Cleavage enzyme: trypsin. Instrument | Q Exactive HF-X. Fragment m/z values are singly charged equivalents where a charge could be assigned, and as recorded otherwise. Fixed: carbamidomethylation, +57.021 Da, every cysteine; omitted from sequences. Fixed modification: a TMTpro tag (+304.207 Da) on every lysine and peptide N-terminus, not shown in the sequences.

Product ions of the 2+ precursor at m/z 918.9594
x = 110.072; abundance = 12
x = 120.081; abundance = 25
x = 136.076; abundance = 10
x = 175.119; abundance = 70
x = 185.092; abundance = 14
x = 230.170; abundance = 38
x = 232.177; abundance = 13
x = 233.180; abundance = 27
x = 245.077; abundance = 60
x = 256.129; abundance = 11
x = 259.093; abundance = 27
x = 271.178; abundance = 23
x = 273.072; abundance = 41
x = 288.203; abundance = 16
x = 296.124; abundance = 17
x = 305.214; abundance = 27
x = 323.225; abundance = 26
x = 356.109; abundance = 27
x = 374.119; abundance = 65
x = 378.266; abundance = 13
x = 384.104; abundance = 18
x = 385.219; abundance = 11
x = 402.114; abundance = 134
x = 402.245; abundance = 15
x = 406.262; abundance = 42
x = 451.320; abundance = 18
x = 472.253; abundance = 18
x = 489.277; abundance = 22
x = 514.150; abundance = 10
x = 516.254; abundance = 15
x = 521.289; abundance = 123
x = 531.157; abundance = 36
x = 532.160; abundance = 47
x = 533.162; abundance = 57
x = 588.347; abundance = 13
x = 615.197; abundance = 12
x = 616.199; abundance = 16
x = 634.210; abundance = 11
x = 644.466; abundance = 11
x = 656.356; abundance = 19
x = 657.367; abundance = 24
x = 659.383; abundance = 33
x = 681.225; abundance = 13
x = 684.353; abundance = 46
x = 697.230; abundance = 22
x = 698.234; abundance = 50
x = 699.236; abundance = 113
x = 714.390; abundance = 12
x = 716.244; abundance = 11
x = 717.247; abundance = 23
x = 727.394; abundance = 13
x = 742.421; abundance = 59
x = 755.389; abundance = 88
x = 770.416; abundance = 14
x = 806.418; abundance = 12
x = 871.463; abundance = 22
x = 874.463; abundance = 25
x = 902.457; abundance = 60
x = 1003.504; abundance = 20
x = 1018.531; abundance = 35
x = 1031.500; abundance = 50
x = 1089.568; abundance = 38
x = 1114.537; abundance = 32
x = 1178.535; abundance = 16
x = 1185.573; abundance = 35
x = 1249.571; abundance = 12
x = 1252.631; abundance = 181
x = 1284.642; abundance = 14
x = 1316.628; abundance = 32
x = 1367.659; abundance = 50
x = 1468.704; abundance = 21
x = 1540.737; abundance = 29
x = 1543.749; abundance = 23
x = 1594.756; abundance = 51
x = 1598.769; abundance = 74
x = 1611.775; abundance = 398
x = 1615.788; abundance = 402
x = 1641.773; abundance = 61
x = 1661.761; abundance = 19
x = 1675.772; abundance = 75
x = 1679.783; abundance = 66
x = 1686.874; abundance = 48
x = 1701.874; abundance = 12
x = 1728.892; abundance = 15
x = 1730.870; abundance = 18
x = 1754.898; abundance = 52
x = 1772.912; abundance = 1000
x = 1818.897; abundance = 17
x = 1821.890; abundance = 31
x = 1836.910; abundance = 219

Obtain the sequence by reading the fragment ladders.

From precursor m/z 918.9594 and charge 2+, the neutral mass comes to 1835.904 Da.

y ladder, read from the C-terminal end, beginning with water plus a proton (19.018):
y1 175.119: +156.101 = R
y2 288.203: +113.084 = L/I
y3 402.245: +114.042 = N
y4 489.277: +87.032 = S
y5 588.347: +99.070 = V
y6 659.383: +71.036 = A
y7 806.418: +147.035 = M(+15.99)
y 1316.628: +510.210 = residues left unassigned
What is left from the last y ion to MH+: 520.28 = a mass that would fit D + T, or E + S, after taking off the terminal +304.21

b series, read from the N-terminus, starting from a proton (1.007):
b1 406.262: +405.255 = T with the terminal +304.21
b2 521.289: +115.027 = D
b3 684.353: +163.064 = Y
b4 755.389: +71.036 = A
b5 902.457: +147.068 = F
b6 1031.500: +129.043 = E
b7 1178.535: +147.035 = M(+15.99)
b8 1249.571: +71.036 = A

The peptide comes out as TDYAFEM[Oxidation]AVSNIR, calculated mass 1835.905 Da. These steps cannot tell L from I.

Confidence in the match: 0.99
Fragment matches:
175.119  y1
288.203  y2
402.245  y3
489.277  y4
588.347  y5
659.383  y6
806.418  y7
1316.628  y11
406.262  b1
521.289  b2
684.353  b3
755.389  b4
902.457  b5
1031.500  b6
1178.535  b7
1249.571  b8
271.178  y2-NH3
385.219  y3-NH3
472.253  y4-NH3
742.421  y7-CH4SO
871.463  y8-CH4SO
1018.531  y9-CH4SO
1089.568  y10-CH4SO
1252.631  y11-CH4SO
1367.659  y12-CH4SO
1114.537  b7-CH4SO
1185.573  b8-CH4SO
1284.642  b9-CH4SO
378.266  a1
656.356  a3
727.394  a4
874.463  a5
1003.504  a6
1836.910  p
120.081  imm. F
136.076  imm. Y
305.214  whole tag